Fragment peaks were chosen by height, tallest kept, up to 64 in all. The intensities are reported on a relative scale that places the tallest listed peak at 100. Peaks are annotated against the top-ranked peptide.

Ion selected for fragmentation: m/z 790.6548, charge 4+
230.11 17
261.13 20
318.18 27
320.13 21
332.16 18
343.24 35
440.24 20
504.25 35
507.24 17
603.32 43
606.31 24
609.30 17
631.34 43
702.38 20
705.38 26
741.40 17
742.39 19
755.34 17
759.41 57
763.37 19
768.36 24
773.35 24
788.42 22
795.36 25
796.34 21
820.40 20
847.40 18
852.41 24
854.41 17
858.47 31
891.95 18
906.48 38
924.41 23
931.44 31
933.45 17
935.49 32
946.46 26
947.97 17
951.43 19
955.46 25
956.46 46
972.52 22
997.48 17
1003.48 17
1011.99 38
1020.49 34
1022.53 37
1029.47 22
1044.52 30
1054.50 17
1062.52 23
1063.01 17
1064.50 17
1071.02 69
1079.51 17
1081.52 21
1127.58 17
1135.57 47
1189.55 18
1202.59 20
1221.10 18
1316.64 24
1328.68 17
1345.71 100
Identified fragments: 343.24: y3 +PVK; 631.34: y6 +SSN; 858.47: y9 +GGL; 972.52: y10 +N; 1135.57: y11 +Y; 1345.71: y13 +PL; 891.95: y16^2 +NWH; 1020.49: y18^2 +QE; 1071.02: y19^2 +T; 1127.58: y20^2 +L; 1328.68: y24^2; 320.13: b3 +TAM(ox); 504.25: b5 +LA; 603.32: b6 +V; 702.38: b7 +V; 759.41: b8 +G; 906.48: b9 +F; 956.46: b17^2; 1011.99: y18-NH3^2; 1062.52: y19-NH3^2; 1221.10: y22-NH3^2; 741.40: b8-H2O; 947.97: b17-NH3^2; 230.11: int TQ; 261.13: int M(ox)L; 318.18: int GFL; 332.16: int AM(ox)L
ID: TAM(ox)LAVVGFLTQENWHPLYNGGLSSNPVK
Confidence: 0.99
PTMs: oxidation on M3 | Monoisotopic mass: 3158.5859 Da | Error: +1.3 ppm | Backbone bonds with an ion: 16 of 28 | Protein match: Light harvesting complex protein (LHCP23, D7G8V9) | Location: 83-111 | Neutral mass: 3158.590 Da | Residues the ladder does not order: T1-M3, L4-A5, Q12-E13, N14-H16, G21-L23, S24-N26, P27-K29

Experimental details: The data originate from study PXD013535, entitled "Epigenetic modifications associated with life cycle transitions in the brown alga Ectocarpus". Organism: Ectocarpus siliculosus. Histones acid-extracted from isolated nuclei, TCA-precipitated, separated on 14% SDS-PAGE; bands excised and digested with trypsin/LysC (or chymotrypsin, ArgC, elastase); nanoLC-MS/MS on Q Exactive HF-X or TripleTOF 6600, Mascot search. Experimental condition: strain: Ec32; material: histones from isolated nuclei; extract: acid-extracted histones, SDS-PAGE gel band, protease digest. Peptides were produced with trypsin as the protease. MS2 spectra: HCD, acquired on Q Exactive HF-X.